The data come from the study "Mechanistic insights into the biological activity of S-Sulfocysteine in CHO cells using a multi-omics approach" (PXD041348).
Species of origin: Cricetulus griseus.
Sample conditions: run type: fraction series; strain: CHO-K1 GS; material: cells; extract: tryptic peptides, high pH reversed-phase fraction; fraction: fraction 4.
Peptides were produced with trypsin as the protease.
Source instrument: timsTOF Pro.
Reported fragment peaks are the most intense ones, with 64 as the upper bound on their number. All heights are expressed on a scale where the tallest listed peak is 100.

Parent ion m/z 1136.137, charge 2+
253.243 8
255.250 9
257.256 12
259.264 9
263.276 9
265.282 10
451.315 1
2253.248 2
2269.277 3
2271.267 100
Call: [+304.2071]-LALDMATNAAC[+57.0215]ASLLK[+304.2071]
Estimated confidence: low
Measured neutral mass: 2270.259 Da
Ion assignments:
253.243 8 none
255.250 9 none
257.256 12 none
259.264 9 none
263.276 9 none
265.282 10 none
451.315 1 y1
2253.248 2 none
2269.277 3 none
2271.267 100 prec